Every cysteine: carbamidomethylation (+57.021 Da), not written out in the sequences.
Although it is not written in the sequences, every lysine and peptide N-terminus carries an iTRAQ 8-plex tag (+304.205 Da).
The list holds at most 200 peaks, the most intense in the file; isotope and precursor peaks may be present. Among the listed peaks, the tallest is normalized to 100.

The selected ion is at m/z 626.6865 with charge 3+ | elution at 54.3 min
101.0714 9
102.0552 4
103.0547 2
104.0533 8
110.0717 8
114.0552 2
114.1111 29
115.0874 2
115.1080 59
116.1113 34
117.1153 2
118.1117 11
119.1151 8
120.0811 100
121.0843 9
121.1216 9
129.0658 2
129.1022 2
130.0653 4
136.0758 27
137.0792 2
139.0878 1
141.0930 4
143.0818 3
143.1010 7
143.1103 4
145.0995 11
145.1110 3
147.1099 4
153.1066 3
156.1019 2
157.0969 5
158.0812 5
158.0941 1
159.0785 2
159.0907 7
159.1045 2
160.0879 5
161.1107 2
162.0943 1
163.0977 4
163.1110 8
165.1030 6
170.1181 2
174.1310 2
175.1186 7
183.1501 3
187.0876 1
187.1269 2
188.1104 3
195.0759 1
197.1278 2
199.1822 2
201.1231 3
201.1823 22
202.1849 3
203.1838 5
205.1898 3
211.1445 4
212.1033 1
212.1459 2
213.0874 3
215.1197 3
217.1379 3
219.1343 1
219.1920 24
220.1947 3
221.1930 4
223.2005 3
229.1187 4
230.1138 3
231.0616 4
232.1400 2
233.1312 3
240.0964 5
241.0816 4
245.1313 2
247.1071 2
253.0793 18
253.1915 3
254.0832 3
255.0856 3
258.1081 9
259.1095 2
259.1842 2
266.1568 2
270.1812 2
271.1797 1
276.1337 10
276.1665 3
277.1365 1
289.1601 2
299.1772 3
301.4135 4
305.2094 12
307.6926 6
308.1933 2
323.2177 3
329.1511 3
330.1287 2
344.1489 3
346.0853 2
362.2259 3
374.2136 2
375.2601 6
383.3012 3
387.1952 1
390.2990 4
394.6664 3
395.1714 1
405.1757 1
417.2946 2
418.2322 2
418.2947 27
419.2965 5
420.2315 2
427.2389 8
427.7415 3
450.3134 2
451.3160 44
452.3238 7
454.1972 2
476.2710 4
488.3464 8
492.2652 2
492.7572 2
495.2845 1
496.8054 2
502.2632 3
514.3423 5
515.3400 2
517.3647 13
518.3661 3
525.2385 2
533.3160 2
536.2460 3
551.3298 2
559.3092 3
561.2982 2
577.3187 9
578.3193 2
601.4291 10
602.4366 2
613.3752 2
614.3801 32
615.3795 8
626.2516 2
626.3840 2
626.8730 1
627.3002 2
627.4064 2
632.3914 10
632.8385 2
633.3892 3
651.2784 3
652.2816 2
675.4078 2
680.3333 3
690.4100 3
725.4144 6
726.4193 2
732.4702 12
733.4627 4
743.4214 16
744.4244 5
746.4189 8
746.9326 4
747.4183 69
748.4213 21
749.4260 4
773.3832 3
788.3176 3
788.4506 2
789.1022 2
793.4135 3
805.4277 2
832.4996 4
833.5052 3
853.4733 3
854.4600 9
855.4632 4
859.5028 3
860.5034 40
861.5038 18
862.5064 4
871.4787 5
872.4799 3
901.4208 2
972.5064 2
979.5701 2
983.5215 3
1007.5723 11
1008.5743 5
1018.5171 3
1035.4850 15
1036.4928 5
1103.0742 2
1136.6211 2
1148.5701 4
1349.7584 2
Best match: LVDDLFQEYK (almost certain)
Formula: C73[13C]14H136N18[15N]2O25; Matched intensity: 52%; Bond coverage: 9 of 9; Observed mass: 1877.038 Da; Order taken from the database: none
Annotation: 451.3160: y1 | 614.3801: y2 | 307.6926: y2++ | 743.4214: y3 | 871.4787: y4 | 418.2947: b1 | 517.3647: b2 | 632.3914: b3 | 747.4183: b4 | 860.5034: b5 | 1007.5723: b6 | 299.1772: y2-NH3++ | 725.4144: y3-H2O | 853.4733: y4-H2O | 854.4600: y4-NH3 | 427.2389: y4-H2O++ | 390.2990: a1 | 979.5701: a6 | 201.1231: DL-CO internal | 229.1187: DL internal | 230.1138: QE-CO internal | 231.0616: DD internal | 240.0964: QE-H2O internal | 258.1081: QE internal | 276.1337: FQ internal | 330.1287: VDD internal | 405.1757: FQE internal | 101.0714: Q immonium | 102.0552: E immonium | 136.0758: Y immonium | 305.2094: intact tag | 114.1111: tag reporter | 115.1080: tag reporter | 116.1113: tag reporter | 117.1153: tag reporter | 118.1117: tag reporter | 119.1151: tag reporter | 121.1216: tag reporter | 137.0792: Y immonium isotope | 259.1095: QE internal isotope | 277.1365: FQ internal isotope | 308.1933: y2++ isotope | 419.2965: b1 isotope | 427.7415: y4-H2O++ isotope | 452.3238: y1 isotope | 518.3661: b2 isotope | 615.3795: y2 isotope | 633.3892: b3 isotope | 726.4193: y3-H2O isotope | 744.4244: y3 isotope | 748.4213: b4 isotope | 749.4260: b4 2nd isotope | 855.4632: y4-NH3 isotope | 861.5038: b5 isotope | 862.5064: b5 2nd isotope | 872.4799: y4 isotope | 1008.5743: b6 isotope

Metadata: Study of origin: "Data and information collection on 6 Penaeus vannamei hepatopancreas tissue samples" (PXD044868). Sample species: Penaeus vannamei. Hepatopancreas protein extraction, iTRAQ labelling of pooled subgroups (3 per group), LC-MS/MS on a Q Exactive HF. The sample: material: hepatopancreas; treatment: white spot syndrome virus infection; time: 12 h post infection. The proteins underwent trypsin digestion. Mass spectrometer used: Q Exactive HF.